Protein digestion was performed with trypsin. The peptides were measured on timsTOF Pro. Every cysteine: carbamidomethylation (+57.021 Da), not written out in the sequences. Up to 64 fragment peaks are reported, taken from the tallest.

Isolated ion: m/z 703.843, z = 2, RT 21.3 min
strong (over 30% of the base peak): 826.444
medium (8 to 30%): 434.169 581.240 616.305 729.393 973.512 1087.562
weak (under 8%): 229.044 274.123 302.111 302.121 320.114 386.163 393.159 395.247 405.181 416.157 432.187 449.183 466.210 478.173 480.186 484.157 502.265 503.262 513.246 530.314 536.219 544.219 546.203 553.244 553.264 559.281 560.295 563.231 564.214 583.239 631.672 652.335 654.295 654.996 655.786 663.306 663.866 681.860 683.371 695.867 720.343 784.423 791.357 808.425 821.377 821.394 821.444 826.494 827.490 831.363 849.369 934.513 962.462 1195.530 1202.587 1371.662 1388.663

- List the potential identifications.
  STMNFPIGGPTER
Reliability: high, 99%
Close rivals: n/a

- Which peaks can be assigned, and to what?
  b3-18 302.121, int(MNF) 393.159, b4-18 416.157, b4 434.169, y4 502.265, a5 553.244, y5 559.281, b5-18 563.231, b5-17 564.214, b5 581.240, y6 616.305, y7 729.393, y8-18 808.425, y8 826.444, b8-17 831.363, y9 973.512, y10 1087.562

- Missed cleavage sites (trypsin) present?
  No site was missed.

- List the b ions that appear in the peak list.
  b4 and b5.

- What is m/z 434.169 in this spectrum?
  The ion observed at m/z 434.169 is b4. It represents the first 4 residues (STMN), charge 1+.